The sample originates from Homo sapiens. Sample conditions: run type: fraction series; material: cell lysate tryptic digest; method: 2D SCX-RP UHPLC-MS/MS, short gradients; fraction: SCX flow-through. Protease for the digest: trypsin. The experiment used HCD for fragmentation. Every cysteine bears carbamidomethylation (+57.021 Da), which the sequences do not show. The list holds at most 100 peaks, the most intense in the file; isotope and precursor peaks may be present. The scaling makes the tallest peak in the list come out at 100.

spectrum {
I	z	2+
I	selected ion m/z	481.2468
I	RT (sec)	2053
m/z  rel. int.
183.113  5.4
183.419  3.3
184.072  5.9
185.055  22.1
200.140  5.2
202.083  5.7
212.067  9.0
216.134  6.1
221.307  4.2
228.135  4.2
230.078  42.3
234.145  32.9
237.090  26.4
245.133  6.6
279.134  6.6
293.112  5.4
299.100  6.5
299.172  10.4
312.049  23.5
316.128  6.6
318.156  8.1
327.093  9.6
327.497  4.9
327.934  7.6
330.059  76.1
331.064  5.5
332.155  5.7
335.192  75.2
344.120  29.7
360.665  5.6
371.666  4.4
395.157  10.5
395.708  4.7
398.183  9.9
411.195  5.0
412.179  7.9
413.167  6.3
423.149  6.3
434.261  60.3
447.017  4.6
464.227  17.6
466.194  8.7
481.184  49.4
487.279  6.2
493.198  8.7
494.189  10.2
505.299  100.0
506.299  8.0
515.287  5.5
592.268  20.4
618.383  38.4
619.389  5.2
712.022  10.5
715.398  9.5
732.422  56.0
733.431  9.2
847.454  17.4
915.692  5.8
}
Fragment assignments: 200.140: internal NL-CO; 202.083: a2; 212.067: b2-H2O; 216.134: y2-H2O; 228.135: internal NL; 230.078: b2; 234.145: y2; 299.172: internal NLA; 316.128: a3; 327.093: b3-NH3; 335.192: y3; 344.120: b3; 434.261: y4; 505.299: y5; 506.299: y5 M+1; 618.383: y6; 619.389: y6 M+1; 715.398: y7-NH3; 732.422: y7; 733.431: y7 M+1; 847.454: y8
Leading candidate: NN[Deamidated]NLAVTSK
Match confidence: 0.75
Next best: N[Deamidated]NNLAVTSK - 0.10
Positional isomers that this scan does not fully resolve.
From protein: V-type proton ATPase subunit C 1 (ATP6V1C1, P21283) | Taxon: Homo sapiens | Precursor neutral mass: 960.479 Da